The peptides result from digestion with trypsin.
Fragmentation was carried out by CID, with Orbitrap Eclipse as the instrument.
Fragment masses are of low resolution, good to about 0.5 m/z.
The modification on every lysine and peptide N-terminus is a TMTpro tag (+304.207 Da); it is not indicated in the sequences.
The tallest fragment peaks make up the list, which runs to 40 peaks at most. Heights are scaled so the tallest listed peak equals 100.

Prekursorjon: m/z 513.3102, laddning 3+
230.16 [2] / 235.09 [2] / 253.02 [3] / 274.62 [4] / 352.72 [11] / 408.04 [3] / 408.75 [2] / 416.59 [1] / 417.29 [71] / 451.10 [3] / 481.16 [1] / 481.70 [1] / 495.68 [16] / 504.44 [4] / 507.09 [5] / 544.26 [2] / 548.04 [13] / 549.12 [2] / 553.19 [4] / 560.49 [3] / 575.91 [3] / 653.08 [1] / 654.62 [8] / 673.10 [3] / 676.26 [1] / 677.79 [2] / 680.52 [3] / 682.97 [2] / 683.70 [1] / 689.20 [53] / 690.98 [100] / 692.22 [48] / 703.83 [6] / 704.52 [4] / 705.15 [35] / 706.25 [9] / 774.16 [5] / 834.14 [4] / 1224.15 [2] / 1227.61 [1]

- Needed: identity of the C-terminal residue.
  Lysine [K].

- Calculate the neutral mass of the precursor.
  1536.909 Da. Working: subtract the proton mass 1.00728 from the m/z, then multiply by 3.

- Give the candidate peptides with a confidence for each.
  LSAEERPK
Conf.: 99%
Lower-ranked matches: none

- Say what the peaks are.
  451.10 is y1; 548.04 is y2; 274.62 is y2++; 417.29 is y4++; 560.49 is y7++; 253.02 is b2++; 575.91 is b3; 705.15 is b4; 834.14 is b5; 495.68 is b6++; 408.04 is y4-H2O++; 352.72 is y3++ or b4++; 507.09 is parent-H2O+++; 549.12 is y2 iso1; 706.25 is b4 iso1

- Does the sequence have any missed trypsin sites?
  None were missed.

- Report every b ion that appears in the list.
  b2, b3, b4, b5 and b6.